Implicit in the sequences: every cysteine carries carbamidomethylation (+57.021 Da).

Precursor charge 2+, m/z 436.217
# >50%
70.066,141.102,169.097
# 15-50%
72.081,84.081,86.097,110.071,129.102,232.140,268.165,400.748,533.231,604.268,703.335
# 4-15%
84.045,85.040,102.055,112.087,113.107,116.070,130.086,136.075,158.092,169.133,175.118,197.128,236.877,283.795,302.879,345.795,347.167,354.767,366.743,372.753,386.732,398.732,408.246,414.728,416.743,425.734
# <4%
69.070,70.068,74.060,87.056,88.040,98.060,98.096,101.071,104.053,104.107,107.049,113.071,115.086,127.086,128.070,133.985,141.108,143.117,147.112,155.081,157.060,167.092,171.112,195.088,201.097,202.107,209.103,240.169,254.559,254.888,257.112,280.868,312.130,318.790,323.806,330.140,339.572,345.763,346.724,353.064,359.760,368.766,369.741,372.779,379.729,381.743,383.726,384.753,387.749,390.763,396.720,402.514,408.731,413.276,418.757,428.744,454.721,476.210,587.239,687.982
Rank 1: [+26.0157]-AAVAGEDGR, probability 0.85
Bonds covered: 8 of 8
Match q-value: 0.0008
Source protein: Heterogeneous nuclear ribonucleoproteins C1/C2 (Hnrnpc, Q9Z204)
Protein positions: 65-73
Species: Mus musculus
Residues the ladder does not order: none
Ions assigned:
| m/z | ion |
|---|---|
| 70.066 | a(1)+ |
| 72.081 | Imm-V |
| 84.045 | Imm-E-H2O |
| 88.040 | Imm-D |
| 98.060 | b(1)+ |
| 102.055 | Imm-E |
| 112.087 | Imm-R-NH3 |
| 141.102 | a(2)+ |
| 143.117 | internal-AV-CO |
| 158.092 | y(1)-NH3+ |
| 169.097 | b(2)+ |
| 171.112 | internal-AV |
| 175.118 | y(1)+ |
| 232.140 | y(2)+ |
| 240.169 | a(3)+ |
| 268.165 | b(3)+ |
| 330.140 | y(3)-NH3+ |
| 347.167 | y(3)+ |
| 476.210 | y(4)+ |
| 533.231 | y(5)+ |
| 587.239 | y(6)-NH3+ |
| 604.268 | y(6)+ |
| 703.335 | y(7)+ |

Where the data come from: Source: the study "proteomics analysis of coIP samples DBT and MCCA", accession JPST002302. The sample under study is from Mus musculus. Recorded for this sample: genotype: wild type; treatment: IgG control pull-down. Digest: trypsin. Run on Q Exactive, fragmented with HCD.